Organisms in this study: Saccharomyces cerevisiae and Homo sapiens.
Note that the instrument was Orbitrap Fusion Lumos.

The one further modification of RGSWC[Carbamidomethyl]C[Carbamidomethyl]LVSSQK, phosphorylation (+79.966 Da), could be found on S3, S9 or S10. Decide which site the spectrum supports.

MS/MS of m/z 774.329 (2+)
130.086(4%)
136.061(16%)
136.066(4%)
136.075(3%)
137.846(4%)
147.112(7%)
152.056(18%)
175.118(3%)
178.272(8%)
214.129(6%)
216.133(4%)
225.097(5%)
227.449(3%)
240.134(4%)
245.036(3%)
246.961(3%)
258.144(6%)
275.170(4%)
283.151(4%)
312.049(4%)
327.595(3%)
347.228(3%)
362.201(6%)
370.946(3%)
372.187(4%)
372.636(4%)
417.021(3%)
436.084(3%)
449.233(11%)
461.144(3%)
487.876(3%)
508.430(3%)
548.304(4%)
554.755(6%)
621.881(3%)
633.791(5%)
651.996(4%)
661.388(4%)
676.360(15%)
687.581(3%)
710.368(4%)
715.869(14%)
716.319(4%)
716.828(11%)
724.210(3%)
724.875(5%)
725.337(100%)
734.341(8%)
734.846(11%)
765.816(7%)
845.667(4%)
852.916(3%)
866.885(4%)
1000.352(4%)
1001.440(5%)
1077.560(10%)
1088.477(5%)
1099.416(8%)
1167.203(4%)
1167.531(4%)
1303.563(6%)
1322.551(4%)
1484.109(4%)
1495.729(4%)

The evidence from y4 at 449.233, y5 at 548.304 and b8 at 1099.416 fits S3 and not S9. Looking at y3 at 362.201, y4 at 449.233 and b8 at 1099.416, the match is with S3, not with S10. The site is S3: RGS[Phospho]WC[Carbamidomethyl]C[Carbamidomethyl]LVSSQK.

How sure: 99%
Assignments: 130.086 -> y1-NH3; 147.112 -> y1; 214.129 -> b2; 258.144 -> y2-NH3; 275.170 -> y2; 283.151 -> b3-H3PO4; 362.201 -> y3; 449.233 -> y4; 548.304 -> y5; 661.388 -> y6; 725.337 -> parent-H3PO4²⁺; 765.816 -> parent-NH3²⁺; 1000.352 -> b7; 1001.440 -> b8-H3PO4; 1088.477 -> b9-H3PO4; 1099.416 -> b8; 1167.531 -> y9; 1303.563 -> b11-H3PO4